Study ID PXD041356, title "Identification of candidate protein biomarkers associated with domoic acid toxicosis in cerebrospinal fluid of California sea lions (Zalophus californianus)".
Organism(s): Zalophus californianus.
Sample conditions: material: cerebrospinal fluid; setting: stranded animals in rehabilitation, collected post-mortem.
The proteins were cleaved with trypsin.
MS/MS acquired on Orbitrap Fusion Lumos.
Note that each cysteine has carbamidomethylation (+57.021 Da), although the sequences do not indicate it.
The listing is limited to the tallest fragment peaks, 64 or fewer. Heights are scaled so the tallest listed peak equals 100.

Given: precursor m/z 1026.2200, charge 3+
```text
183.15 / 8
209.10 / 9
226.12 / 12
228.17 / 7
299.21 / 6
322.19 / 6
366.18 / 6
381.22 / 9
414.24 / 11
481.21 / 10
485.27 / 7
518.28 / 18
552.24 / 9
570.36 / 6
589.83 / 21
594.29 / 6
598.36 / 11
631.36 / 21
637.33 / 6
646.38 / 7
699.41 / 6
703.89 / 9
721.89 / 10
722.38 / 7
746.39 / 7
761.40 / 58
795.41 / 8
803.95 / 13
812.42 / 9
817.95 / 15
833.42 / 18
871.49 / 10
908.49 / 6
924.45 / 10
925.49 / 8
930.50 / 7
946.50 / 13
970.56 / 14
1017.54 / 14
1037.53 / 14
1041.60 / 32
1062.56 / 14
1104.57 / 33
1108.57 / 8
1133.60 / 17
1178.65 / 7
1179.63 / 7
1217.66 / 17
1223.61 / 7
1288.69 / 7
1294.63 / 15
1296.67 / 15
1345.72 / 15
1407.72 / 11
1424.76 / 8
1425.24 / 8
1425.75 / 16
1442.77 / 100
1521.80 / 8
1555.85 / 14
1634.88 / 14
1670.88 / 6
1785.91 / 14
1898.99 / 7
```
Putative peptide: KVADALTTAVAHIDDLPGALSALSDLHAYK [firm]
Mods: none; Formula: C137H222N36O44; Precursor mass error: +4.6 ppm; Bonds covered: 25 of 29; Source protein: Hemoglobin subunit alpha (HBA1, A0A6J2EM93); Residues: 62-91; Species: Zalophus californianus; Order not fixed by the main ion series: K1-V2, T8-A9, A28-K30
Ion assignments: 381.22 y3+; 518.28 y4+; 631.36 y5+; 746.39 y6+; 833.42 y7+; 946.50 y8+; 1017.54 y9+; 1104.57 y10+; 1217.66 y11+; 1288.69 y12+; 1345.72 y13+; 1442.77 y14+; 721.89 y14++; 1555.85 y15+; 1670.88 y16+; 1785.91 y17+; 1898.99 y18+; 1425.24 y28++; 228.17 b2+; 299.21 b3+; 414.24 b4+; 485.27 b5+; 598.36 b6+; 699.41 b7+; 871.49 b9+; 970.56 b10+; 1041.60 b11+; 1178.65 b12+; 589.83 b12++; 646.38 b13++; 703.89 b14++; 1521.80 b15+; 761.40 b15++; 1634.88 b16+; 817.95 b16++; 930.50 b19++; 1424.76 y14-H2O+; 1425.75 y14-NH3+; 570.36 a6+; 209.10 int(AH); 226.12 int(PGA); 322.19 int(AHI); 366.18 int(HID); 481.21 int(HIDD)